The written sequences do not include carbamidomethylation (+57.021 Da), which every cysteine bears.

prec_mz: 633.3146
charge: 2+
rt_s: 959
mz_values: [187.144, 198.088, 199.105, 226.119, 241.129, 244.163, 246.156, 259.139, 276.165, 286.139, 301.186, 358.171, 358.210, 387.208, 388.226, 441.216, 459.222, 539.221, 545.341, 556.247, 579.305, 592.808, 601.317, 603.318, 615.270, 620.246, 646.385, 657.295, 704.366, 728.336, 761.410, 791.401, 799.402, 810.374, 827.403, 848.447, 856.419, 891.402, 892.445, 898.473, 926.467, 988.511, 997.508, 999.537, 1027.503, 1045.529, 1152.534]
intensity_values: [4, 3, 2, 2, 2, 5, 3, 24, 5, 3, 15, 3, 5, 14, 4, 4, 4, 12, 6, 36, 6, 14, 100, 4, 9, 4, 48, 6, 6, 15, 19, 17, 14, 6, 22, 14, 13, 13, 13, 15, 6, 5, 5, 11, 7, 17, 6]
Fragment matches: 259.139 [y2-NH3], 276.165 [y2], 358.210 [y3-NH3], 545.341 [y5], 556.247 [b6-CH4SO], 601.317 [p-CH4SO++], 620.246 [b6], 646.385 [y6], 657.295 [b7-CH4SO], 728.336 [b8-CH4SO], 761.410 [y7], 827.403 [b9-CH4SO], 848.447 [y8], 891.402 [b9], 926.467 [b10-CH4SO], 988.511 [y10-CH4SO], 1045.529 [y11-CH4SO]
Rank 1: RGGM[Oxidation]SDTAVVTR (confidence 99%)
Chemical formula: C49H88N18O19S
Theoretical neutral mass: 1264.6194 Da
Mass error: -3.7 ppm
Matched intensity: 60%
Cleavages seen: 6 of 11
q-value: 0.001
Species: Leishmania mexicana
Neutral mass: 1264.615 Da
Order not fixed by the main ion series: R1-M4, A8-V9, T11-R12
Likely interfering peptide: LGDSTSTSQAAAR, 2+, precursor 632.81. Ions: 246.156 [y2], 286.139 [b3], 603.318 [y6], 704.366 [y7], 791.401 [y8], 892.445 [y9]

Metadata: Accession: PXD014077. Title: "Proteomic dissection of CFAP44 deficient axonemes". The material is from Leishmania mexicana MHOM/GT/2001/U1103. Sample conditions: strain: MHOM/GT/2001/U1103 Cas9 T7; material: flagellar skeletons (axonemes) of promastigotes; genotype: parental (Cas9 T7); extract: detergent- and salt-insoluble flagellar skeleton fraction. Protease used: trypsin. MS/MS on Q Exactive, fragmentation by HCD.